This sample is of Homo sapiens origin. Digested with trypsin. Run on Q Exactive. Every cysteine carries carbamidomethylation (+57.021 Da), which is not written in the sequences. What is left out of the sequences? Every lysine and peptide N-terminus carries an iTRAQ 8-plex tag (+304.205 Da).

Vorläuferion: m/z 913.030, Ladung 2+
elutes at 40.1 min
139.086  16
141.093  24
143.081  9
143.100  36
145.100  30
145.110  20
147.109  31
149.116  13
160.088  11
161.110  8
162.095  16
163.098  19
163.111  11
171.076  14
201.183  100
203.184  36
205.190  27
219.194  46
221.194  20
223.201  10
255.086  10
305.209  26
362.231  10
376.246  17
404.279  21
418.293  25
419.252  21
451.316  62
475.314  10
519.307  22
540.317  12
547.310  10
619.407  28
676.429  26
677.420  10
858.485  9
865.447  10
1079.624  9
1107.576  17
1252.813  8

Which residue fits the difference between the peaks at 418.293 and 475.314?
Peak-to-peak difference 57.021; matches glycine (G), residue mass 57.021.

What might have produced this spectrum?
LGSSSEIEVPAK
How sure: 99%

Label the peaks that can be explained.
tag ion 305.209
b1 418.293
y1 451.316
b2 475.314
y3 619.407
b6 865.447
b8 1107.576

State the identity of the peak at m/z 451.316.
The identity of the m/z 451.316 peak is y1: the last residue (K), charge 1+.

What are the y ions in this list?
y1 and y3.

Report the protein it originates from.
MICOS complex subunit MIC27 (APOOL, Q6UXV4), residues 201 to 212.

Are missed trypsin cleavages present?
Count: 0.